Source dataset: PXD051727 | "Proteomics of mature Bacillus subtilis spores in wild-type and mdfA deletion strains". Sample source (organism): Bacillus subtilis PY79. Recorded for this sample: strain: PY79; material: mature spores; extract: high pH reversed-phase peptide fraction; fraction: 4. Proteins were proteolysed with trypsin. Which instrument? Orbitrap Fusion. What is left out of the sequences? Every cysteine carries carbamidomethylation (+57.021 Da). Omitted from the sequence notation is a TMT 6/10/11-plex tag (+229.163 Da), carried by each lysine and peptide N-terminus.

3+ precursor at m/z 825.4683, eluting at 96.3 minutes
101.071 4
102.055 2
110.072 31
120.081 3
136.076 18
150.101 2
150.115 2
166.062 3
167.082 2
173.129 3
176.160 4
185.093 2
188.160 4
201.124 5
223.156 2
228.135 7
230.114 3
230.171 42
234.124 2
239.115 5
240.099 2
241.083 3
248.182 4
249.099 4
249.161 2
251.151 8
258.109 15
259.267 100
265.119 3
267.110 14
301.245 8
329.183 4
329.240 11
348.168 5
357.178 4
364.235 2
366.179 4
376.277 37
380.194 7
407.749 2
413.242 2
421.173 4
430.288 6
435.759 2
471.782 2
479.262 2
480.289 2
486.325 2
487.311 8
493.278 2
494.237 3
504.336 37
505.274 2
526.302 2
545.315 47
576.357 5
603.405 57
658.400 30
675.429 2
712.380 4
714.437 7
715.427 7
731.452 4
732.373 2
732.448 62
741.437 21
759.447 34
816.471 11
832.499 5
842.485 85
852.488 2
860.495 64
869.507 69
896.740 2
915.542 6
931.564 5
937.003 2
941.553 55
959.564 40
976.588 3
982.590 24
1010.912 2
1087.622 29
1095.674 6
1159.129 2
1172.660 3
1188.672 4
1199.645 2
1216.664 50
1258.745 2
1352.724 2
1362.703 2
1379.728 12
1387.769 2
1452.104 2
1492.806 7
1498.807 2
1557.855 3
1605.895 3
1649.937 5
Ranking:
1) VTDLTTVQEYLLHEVQK, 99%
Modifications: only the fixed ones
Monoisotopic mass: 2473.3834 Da
Mass error: -0.1 ppm
Matched intensity: 84%
Bonds covered: 16 of 16
Protein: DNA-directed RNA polymerase subunit beta' (rpoC, P37871)
Protein positions: 1037-1053
Residues whose order the peaks leave open: none
Fragment ions:
ion	m/z
imm. Q	101.07
imm. E	102.06
imm. H	110.07
imm. Y	136.08
TV-CO internal	173.13
TV internal	201.12
LH-CO internal	223.16
VQ internal	228.14
QE-CO internal	230.11
tag ion	230.17
HE-CO internal	239.12
QE-H2O internal	240.10
HE-H2O internal	249.10
LH internal	251.15
QE internal	258.11
HE internal	267.11
a_1	301.25
TVQ internal	329.18
b_1	329.24
HEV-H2O internal	348.17
VQE internal	357.18
LLH internal	364.24
HEV internal	366.18
y_1	376.28
LHE internal	380.19
QEY internal	421.17
b_2	430.29
LHEV internal	479.26
y_2-H2O	486.33
y_2-NH3	487.31
LLHE internal	493.28
HEVQ internal	494.24
y_2	504.34
b_3	545.32
y_3	603.41
b_4	658.40
y_4-H2O	714.44
y_4-NH3	715.43
a_5	731.45
y_4	732.45
b_5-H2O	741.44
b_5	759.45
a_6	832.50
b_6-H2O	842.49
y_5-NH3	852.49
b_6	860.50
y_5	869.51
a_7	931.56
b_7-H2O	941.55
b_7	959.56
y_6	982.59
b_8	1087.62
y_7	1095.67
a_9	1188.67
b_9-NH3	1199.65
b_9	1216.66
y_8	1258.75
b_10-NH3	1362.70
b_10	1379.73
b_11	1492.81
y_10-NH3	1498.81
b_12	1605.90